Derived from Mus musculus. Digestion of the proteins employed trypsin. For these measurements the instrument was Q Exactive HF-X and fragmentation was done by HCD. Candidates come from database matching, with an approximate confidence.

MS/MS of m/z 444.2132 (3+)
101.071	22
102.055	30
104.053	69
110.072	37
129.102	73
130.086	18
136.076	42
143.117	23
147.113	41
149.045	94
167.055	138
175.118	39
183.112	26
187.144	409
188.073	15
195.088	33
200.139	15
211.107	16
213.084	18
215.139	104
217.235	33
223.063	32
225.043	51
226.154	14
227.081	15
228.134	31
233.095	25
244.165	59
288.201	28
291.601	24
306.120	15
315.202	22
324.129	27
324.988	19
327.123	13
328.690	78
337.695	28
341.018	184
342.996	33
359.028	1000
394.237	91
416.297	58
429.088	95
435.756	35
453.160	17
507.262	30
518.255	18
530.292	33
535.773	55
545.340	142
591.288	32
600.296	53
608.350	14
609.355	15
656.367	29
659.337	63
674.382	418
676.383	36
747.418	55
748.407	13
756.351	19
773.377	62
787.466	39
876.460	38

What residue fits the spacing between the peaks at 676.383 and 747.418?
The interval measures 71.035 and matches alanine (A), residue mass 71.037.

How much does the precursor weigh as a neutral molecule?
Take the m/z, subtract 1.00728, multiply what remains by 3, and you get 1329.618 Da.

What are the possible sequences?
MEGHEAMERLK, 99%

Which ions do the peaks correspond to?
* 545.340 = y4
* 129.102 = y1-H2O
* 104.053 = imm M
* 416.297 = y3
* 747.418 = y6
* 535.773 = y9²⁺
* 600.296 = y10²⁺
* 147.113 = y1
* 876.460 = y7
* 110.072 = imm H
* 676.383 = y5
* 591.288 = y10-H2O²⁺
* 507.262 = y8²⁺
* 102.055 = imm E
* 233.095 = a2
* 130.086 = y1-NH3
* 200.139 = y3-NH3²⁺
Probably mixed in: LNESQAPK/2 at m/z 443.74, with b2 228.134, y2 244.165, y3 315.202, y5 530.292, y6 659.337, y7 773.377